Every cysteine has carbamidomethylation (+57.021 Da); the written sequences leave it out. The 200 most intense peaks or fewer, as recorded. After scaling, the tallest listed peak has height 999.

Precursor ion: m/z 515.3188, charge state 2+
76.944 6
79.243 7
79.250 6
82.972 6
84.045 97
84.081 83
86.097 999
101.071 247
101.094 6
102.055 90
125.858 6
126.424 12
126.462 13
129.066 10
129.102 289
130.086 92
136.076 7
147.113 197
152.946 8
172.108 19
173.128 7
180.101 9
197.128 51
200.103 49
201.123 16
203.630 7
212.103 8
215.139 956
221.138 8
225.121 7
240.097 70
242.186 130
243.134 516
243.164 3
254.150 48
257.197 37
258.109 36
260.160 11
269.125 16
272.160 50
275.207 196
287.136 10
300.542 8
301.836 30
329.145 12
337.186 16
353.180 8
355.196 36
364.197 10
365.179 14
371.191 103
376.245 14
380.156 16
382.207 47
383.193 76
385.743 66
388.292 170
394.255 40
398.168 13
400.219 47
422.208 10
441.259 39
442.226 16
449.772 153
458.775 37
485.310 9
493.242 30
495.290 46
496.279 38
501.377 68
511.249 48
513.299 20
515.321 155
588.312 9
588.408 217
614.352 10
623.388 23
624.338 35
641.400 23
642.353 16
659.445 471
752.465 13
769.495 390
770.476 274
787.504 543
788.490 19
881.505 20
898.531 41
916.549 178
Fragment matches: 147.113 y1 +K; 275.207 y2 +K; 388.292 y3 +L; 501.377 y4 +I; 588.408 y5 +S; 659.445 y6 +A; 787.504 y7 +Q; 394.255 y7^2+; 916.549 y8 +E; 458.775 y8^2+; 243.134 b2 +LE; 371.191 b3 +Q; 442.226 b4 +A; 129.102 y1-H2O; 130.086 y1-NH3; 257.197 y2-H2O; 769.495 y7-H2O; 770.476 y7-NH3; 385.743 y7-NH3^2+; 898.531 y8-H2O; 449.772 y8-H2O^2+; 225.121 b2-H2O; 353.180 b3-H2O; 511.249 b5-H2O; 624.338 b6-H2O; 215.139 a2; 515.321 precursor^2+; 172.108 int(QA-CO); 173.128 int(SI-CO); 200.103 int(QA); 201.123 int(SI); 240.097 int(EQ-H2O); 242.186 int(LK); 254.150 int(ASI-H2O); 258.109 int(EQ); 269.125 int(QAS-H2O); 272.160 int(ASI); 287.136 int(QAS); 329.145 int(EQA); 400.219 int(QASI); 84.045 Imm-E-H2O; 84.081 Imm-K-NH3; 86.097 Imm-L/I; 101.071 Imm-Q; 102.055 Imm-E
Rank 1: LEQASILKK, probability 99%
Theoretical neutral mass: 1028.6230 Da
Error: +0.1 ppm
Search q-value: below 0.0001
Neutral mass: 1028.623 Da
Residues the ladder does not order: none

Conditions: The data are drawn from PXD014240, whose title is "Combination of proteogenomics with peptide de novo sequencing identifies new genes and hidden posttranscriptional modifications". The sample was taken from Sordaria macrospora. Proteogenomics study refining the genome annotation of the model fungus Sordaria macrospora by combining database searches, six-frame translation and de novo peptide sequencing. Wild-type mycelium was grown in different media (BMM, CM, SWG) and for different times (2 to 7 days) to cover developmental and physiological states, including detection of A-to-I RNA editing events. Experimental condition: strain: R19027 (wild type); genotype: wild type; genome: PRJNA391581; material: mycelium; time: 7 days; medium: BMM liquid medium; method: trypsin digestion, pH 8. The digesting enzyme was trypsin.